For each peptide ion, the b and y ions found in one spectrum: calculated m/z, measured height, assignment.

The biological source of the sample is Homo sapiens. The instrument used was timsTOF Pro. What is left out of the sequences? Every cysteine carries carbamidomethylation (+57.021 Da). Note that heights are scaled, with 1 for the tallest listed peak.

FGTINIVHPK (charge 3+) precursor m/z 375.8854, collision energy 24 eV
820.504, 0.468 y7+; 707.420, 0.276 y6+; 646.356, 0.064 b6+; 593.377, 0.314 y5+; 533.272, 0.147 b5+; 490.272, 0.365 b9++; 480.293, 0.282 y4+; 419.229, 0.282 b4+;
410.756, 0.276 y7++; 381.224, 0.327 y3+; 306.145, 0.404 b3+; 244.166, 1.000 y2+; 205.097, 0.468 b2+

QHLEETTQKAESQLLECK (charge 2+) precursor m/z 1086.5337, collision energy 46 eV
1535.773, 0.314 y13+; 1434.726, 0.235 y12+; 1205.620, 0.206 y10+; 1095.543, 0.343 b9+; 1077.525, 0.510 y9+; 967.448, 0.206 b8+; 877.445, 0.216 y7+; 662.354, 0.441 y5+;
637.294, 0.422 b5+; 549.270, 0.392 y4+; 508.251, 0.490 b4+; 436.186, 0.461 y3+; 307.143, 1.000 y2+; 266.125, 0.245 b2+

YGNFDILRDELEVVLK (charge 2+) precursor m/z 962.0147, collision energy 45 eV
1326.799, 0.418 y11+; 944.530, 0.266 y8+; 829.503, 0.139 y7+; 700.460, 0.557 y6+; 597.230, 0.734 b5+; 587.376, 0.380 y5+; 458.334, 0.443 y4+; 359.265, 0.797 y3+;
335.135, 1.000 b3+; 260.197, 0.823 y2+

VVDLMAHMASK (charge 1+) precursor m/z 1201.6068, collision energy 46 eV
1055.501, 0.833 b10+; 1003.470, 0.167 y9+; 968.469, 0.833 b9+; 897.432, 0.817 b8+; 888.443, 0.550 y8+; 766.392, 0.383 b7+; 644.318, 0.917 y6+; 629.333, 0.167 b6+;
573.281, 0.950 y5+; 558.296, 0.400 b5+; 436.222, 0.800 y4+; 314.171, 1.000 b3+

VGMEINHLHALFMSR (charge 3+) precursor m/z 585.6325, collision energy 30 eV
1225.626, 0.073 y10+; 1111.583, 0.172 y9+; 974.524, 0.364 y8+; 894.450, 0.258 b8+; 861.440, 0.503 y7+; 828.411, 0.483 y14++; 799.900, 0.358 y13++; 781.366, 0.132 b7+;
734.380, 0.583 y12++; 724.381, 0.450 y6+; 669.859, 0.444 y11++; 653.344, 0.079 y5+; 613.317, 0.132 y10++; 556.295, 1.000 y9++; 540.260, 0.510 y4+; 516.258, 0.318 b9++;
487.766, 0.066 y8++; 431.224, 0.510 y7++; 417.180, 0.477 b4+; 393.191, 0.285 y3+; 288.138, 0.477 b3+

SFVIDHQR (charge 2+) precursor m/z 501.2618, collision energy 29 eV
767.416, 0.737 y6+; 668.347, 0.896 y5+; 555.263, 1.000 y4+; 447.260, 0.271 b4+; 440.236, 0.379 y3+; 334.176, 0.280 b3+; 235.108, 0.371 b2+

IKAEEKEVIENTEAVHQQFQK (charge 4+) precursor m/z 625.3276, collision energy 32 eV
1215.612, 0.110 y10+; 1114.564, 0.459 y9+; 1112.566, 0.661 b19++; 1040.599, 0.523 b9+; 1039.032, 0.229 b18++; 1029.019, 0.110 y17++; 985.521, 0.193 y8+; 964.497, 0.542 y16++;
927.515, 0.220 b8+; 914.484, 0.523 y7+; 910.973, 0.339 b16++; 900.450, 0.881 y15++; 842.444, 0.275 b15++; 835.928, 0.523 y14++; 828.446, 0.358 b7+; 815.416, 0.312 y6+;
786.394, 0.532 y13++; 729.852, 1.000 y12++; 699.404, 0.404 b6+; 678.357, 0.532 y5+; 665.331, 0.385 y11++; 608.309, 0.532 y10++; 571.309, 0.193 b5+; 557.786, 0.449 y9++;
550.298, 0.486 y4+; 493.264, 0.477 y8++; 442.266, 0.257 b4+; 422.240, 0.220 y3+; 414.727, 0.523 b7++; 408.212, 0.707 y6++; 350.205, 0.514 b6++; 313.223, 0.092 b3+;
242.186, 0.202 b2+

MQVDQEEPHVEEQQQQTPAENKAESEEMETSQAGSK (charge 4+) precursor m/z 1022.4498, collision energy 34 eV
1338.104, 0.118 b23++; 1322.568, 0.812 b11+; 1196.510, 0.118 y11+; 1190.532, 0.353 y22++; 1181.516, 0.329 b20++; 1126.503, 0.518 y21++; 1116.995, 0.847 b19++; 1094.457, 0.118 b9+;
1067.467, 0.682 y10+; 1062.474, 0.718 y20++; 1032.950, 0.471 b17++; 1011.950, 0.518 y19++; 982.426, 0.871 b16++; 938.425, 0.424 y9+; 918.397, 0.506 b15++; 863.383, 0.141 y16++;
860.345, 0.906 b7+; 854.368, 0.706 b14++; 807.384, 0.847 y8+; 790.338, 1.000 b13++; 726.309, 1.000 b12++; 678.342, 0.118 y7+; 661.788, 0.435 b11++; 602.260, 0.118 b5+;
577.294, 0.541 y6+; 490.262, 0.118 y5+; 474.202, 0.306 b4+; 359.175, 0.929 b3+; 291.166, 0.271 y3+; 260.106, 0.588 b2+

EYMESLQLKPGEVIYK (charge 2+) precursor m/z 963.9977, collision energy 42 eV
1219.603, 0.116 b10+; 1046.625, 0.221 y9+; 994.455, 0.368 b8+; 933.540, 0.368 y8+; 881.371, 0.105 b7+; 805.445, 0.579 y7+; 753.312, 1.000 b6+; 640.228, 0.105 b5+;
553.196, 0.368 b4+; 522.329, 0.242 y4+; 424.154, 0.253 b3+; 423.260, 0.168 y3+; 310.176, 0.263 y2+

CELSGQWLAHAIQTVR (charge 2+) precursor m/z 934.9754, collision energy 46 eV
1366.657, 0.123 b12+; 1253.573, 0.395 b11+; 1194.674, 0.123 y10+; 1045.477, 0.321 b9+; 1008.595, 0.309 y9+; 974.440, 0.321 b8+; 895.511, 0.469 y8+; 861.356, 0.136 b7+;
824.474, 0.123 y7+; 687.415, 0.729 y6+; 675.277, 1.000 b6+; 616.378, 0.827 y5+; 547.218, 0.506 b5+; 503.294, 0.691 y4+; 490.197, 0.543 b4+; 403.165, 0.642 b3+;
375.235, 0.284 y3+; 290.081, 0.667 b2+; 274.187, 0.123 y2+

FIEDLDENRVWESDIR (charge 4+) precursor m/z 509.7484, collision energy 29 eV
931.434, 0.115 b15++; 888.413, 0.241 y14++; 823.892, 0.172 y13++; 817.378, 0.448 b13++; 773.862, 0.666 b12++; 733.340, 0.517 b6+; 709.837, 0.551 y11++; 709.341, 0.954 b11++;
652.323, 0.253 y10++; 619.305, 0.149 y5+; 618.313, 1.000 b5+; 403.196, 0.690 y6++; 390.202, 0.425 b3+

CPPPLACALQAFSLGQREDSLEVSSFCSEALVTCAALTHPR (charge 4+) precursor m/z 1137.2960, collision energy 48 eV
1431.183, 0.824 b26++; 1156.562, 0.882 b21++; 1125.583, 0.412 y10+; 1053.509, 0.471 y19++; 1026.515, 0.662 y9+; 960.459, 0.441 y17++; 925.467, 0.162 y8+; 765.437, 0.191 y7+;
694.399, 0.368 y6+; 655.356, 0.897 y12++; 619.837, 0.529 y11++; 565.280, 0.985 b5+; 513.761, 0.706 y9++; 510.278, 0.338 y4+; 409.231, 0.765 y3+; 355.143, 1.000 b3+

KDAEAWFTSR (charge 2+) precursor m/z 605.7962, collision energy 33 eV
1082.490, 0.891 y9+; 967.463, 0.402 y8+; 896.426, 0.288 y7+; 848.394, 0.265 b7+; 767.383, 0.616 y6+; 701.325, 0.123 b6+; 696.346, 1.000 y5+; 515.246, 0.247 b5+;
510.267, 0.594 y4+; 444.209, 0.393 b4+; 363.199, 0.242 y3+; 315.166, 0.215 b3+; 262.151, 0.242 y2+; 244.129, 0.338 b2+